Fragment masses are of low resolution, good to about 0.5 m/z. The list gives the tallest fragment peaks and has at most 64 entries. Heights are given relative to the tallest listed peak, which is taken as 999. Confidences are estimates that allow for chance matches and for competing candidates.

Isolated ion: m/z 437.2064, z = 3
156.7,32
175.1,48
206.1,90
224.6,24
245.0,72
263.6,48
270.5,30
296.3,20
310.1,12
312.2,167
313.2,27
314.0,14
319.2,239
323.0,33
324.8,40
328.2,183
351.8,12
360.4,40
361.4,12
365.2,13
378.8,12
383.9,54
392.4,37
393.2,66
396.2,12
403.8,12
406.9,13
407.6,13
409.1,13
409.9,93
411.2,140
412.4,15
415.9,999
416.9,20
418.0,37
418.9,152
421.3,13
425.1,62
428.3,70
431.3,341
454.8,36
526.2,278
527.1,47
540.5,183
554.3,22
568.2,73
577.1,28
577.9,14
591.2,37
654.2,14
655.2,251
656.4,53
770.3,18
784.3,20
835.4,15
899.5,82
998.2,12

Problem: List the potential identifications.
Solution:
1. (tmt)-YM(ox)DEDVHR [confident, 99%]

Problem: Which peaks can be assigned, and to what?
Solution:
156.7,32 [y2^2]
175.1,48 [y1]
206.1,90 [y3^2]
224.6,24 [?]
245.0,72 [?]
263.6,48 [y4^2]
270.5,30 [?]
296.3,20 [?]
310.1,12 [?]
312.2,167 [y2]
313.2,27 [?]
314.0,14 [?]
319.2,239 [?]
323.0,33 [?]
324.8,40 [?]
328.2,183 [y5^2]
351.8,12 [?]
360.4,40 [?]
361.4,12 [?]
365.2,13 [?]
378.8,12 [?]
383.9,54 [?]
392.4,37 [?]
393.2,66 [?]
396.2,12 [?]
403.8,12 [?]
406.9,13 [?]
407.6,13 [?]
409.1,13 [?]
409.9,93 [?]
411.2,140 [y3]
412.4,15 [?]
415.9,999 [?]
416.9,20 [?]
418.0,37 [?]
418.9,152 [?]
421.3,13 [?]
425.1,62 [?]
428.3,70 [?]
431.3,341 [precursor-H2O^3]
454.8,36 [?]
526.2,278 [y4]
527.1,47 [y4 iso1]
540.5,183 [?]
554.3,22 [?]
568.2,73 [b7^2]
577.1,28 [?]
577.9,14 [?]
591.2,37 [?]
654.2,14 [?]
655.2,251 [y5 or b3]
656.4,53 [?]
770.3,18 [y6]
784.3,20 [b4]
835.4,15 [?]
899.5,82 [?]
998.2,12 [?]

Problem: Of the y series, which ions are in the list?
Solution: y1, y2, y3, y4, y5 and y6.